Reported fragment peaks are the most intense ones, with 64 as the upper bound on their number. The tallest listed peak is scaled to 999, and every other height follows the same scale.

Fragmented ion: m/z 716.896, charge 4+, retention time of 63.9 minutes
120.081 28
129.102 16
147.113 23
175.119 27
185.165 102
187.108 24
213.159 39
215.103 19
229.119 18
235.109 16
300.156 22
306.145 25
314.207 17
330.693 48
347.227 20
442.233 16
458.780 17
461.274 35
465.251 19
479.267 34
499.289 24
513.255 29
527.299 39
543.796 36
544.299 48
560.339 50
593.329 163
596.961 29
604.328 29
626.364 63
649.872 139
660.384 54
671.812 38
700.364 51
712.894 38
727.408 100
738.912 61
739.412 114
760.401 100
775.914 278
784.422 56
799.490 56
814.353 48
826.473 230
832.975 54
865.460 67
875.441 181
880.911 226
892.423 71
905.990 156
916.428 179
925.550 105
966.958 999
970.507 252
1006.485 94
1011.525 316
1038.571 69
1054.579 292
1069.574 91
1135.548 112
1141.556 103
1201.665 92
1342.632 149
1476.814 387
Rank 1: RLGAEVTVVEFLDHIVPTLDSEIRR (confidence 0.99)
Mods: none; Intensity explained: 41%; Cleavages seen: 14 of 24; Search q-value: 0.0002; Precursor neutral mass: 2863.555 Da; Residues whose order the peaks leave open: R1-E5, P17-D20, S21-R24
Annotation:
m/z 120.081: immonium F
m/z 175.119: y_1
m/z 300.156: AEV internal
m/z 330.693: y_5++
m/z 479.267: y_12+++
m/z 527.299: b_5
m/z 543.796: y_9++
m/z 544.299: y_9++ isotope
m/z 593.329: y_10++
m/z 604.328: y_15+++
m/z 626.364: b_6
m/z 649.872: y_11++
m/z 660.384: y_5
m/z 727.408: b_7
m/z 775.914: y_13++
m/z 826.473: b_8
m/z 905.990: y_15++
m/z 925.550: b_9
m/z 970.507: y_16++
m/z 1011.525: y_17-NH3++
m/z 1054.579: b_10
m/z 1069.574: y_18++
m/z 1201.665: b_11

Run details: Material from Polytomella sp. SAG 198.80 was analysed. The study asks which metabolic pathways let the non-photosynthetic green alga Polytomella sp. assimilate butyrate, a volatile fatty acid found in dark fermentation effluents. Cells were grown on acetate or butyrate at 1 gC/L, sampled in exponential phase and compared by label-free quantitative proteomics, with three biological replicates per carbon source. Conditions of this sample: strain: SAG 198.80; material: cells; medium: HBP medium with butyrate (1 gC/L); time: exponential growth phase. The peptides result from digestion with trypsin. Measured on Q Exactive HF.